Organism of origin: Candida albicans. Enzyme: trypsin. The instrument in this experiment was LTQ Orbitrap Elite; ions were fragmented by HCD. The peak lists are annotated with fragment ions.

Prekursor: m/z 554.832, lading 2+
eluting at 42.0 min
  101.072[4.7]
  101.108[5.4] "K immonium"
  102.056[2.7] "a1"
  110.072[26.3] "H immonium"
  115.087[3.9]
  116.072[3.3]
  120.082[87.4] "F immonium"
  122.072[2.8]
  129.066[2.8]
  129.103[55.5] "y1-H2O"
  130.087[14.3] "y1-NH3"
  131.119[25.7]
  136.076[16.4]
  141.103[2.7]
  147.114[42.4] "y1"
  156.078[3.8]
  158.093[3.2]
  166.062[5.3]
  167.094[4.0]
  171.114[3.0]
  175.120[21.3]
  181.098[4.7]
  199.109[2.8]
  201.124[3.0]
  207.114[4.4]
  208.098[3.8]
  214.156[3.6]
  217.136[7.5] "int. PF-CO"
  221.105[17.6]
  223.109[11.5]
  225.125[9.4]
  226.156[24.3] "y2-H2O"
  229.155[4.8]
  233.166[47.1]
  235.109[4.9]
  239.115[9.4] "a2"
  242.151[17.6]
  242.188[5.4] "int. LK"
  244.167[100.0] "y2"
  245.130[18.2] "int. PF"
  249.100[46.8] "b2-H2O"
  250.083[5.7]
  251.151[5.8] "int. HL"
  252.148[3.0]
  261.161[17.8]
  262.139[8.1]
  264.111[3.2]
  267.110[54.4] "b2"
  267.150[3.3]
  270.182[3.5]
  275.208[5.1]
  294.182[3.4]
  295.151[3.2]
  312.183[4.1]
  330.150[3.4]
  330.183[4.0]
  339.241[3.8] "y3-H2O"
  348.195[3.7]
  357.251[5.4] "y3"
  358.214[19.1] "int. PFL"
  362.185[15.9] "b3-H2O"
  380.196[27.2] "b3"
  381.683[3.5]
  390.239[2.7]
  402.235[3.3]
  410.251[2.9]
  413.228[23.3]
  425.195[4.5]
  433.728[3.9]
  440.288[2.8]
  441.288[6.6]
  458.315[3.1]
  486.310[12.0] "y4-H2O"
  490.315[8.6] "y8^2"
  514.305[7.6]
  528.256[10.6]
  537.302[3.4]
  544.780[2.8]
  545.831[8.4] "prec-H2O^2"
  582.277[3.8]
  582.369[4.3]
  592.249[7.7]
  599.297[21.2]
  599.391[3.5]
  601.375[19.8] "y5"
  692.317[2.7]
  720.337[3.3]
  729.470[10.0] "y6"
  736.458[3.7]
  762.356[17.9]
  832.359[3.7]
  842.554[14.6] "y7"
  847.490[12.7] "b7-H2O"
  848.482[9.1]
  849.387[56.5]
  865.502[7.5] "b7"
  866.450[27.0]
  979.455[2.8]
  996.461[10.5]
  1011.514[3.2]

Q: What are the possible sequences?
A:
#1 EHLKPFLPK | 99%
Likely co-fragmented peptide: LFSYADTHR (2+), giving 175.12 y1, 261.16 b2, 348.20 b3, 413.23 y3, 528.26 y4, 599.30 y5, 762.36 y6, 849.39 y7, 996.46 y8